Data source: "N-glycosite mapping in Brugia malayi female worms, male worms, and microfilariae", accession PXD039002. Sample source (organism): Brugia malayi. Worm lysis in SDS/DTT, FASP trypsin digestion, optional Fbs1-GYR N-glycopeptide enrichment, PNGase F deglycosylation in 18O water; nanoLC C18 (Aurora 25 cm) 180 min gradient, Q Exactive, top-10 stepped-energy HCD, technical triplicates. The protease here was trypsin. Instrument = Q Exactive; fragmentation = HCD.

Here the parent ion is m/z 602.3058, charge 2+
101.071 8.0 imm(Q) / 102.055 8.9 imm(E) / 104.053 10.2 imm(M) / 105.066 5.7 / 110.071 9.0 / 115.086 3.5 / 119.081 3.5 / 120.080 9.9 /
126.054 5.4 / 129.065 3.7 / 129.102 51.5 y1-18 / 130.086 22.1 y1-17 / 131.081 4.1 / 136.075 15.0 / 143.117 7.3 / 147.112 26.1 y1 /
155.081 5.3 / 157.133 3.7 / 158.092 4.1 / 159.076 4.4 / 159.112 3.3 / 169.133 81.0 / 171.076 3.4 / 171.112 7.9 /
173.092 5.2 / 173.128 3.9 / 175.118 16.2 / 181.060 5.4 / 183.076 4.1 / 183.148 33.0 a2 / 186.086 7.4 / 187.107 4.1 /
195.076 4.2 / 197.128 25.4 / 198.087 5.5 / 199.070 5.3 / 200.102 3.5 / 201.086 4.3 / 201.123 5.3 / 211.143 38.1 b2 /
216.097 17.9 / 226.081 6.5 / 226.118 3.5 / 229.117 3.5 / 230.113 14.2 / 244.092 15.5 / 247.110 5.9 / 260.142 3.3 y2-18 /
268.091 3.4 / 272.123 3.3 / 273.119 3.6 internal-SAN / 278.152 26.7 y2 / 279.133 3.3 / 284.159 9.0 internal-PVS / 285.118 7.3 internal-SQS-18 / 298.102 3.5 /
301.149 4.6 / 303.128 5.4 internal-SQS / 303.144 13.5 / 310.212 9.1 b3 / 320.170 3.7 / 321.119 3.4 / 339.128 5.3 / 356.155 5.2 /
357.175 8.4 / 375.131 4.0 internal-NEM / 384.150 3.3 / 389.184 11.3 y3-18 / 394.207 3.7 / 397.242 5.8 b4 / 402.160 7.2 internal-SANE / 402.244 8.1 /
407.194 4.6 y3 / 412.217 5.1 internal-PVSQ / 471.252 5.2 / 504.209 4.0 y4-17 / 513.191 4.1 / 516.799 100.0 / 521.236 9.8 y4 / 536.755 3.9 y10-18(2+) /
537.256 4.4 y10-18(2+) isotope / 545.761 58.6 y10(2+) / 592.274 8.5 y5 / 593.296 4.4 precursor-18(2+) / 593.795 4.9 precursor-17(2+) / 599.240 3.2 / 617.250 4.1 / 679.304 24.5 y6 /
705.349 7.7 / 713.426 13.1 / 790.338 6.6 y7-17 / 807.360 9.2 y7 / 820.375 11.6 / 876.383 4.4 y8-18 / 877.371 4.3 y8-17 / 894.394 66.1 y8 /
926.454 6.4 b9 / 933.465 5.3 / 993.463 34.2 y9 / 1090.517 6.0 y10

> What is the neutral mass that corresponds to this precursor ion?
First m/z − 1.00728, then × 2: 1202.597 Da.

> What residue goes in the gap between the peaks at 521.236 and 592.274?
A difference of 71.038 is observed; it matches alanine (A), residue mass 71.037.

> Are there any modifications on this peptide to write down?
Nope.

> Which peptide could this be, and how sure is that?
LPVSQSANEMK, probability 0.99

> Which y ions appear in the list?
y1, y2, y3, y4, y5, y6, y7, y8, y9 and y10.

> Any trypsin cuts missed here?
Missed sites: 0.

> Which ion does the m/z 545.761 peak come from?
You are looking at y10(2+) at m/z 545.761, which corresponds to the last 10 residues (PVSQSANEMK), charge 2+.

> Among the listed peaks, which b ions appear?
b2, b3, b4 and b9.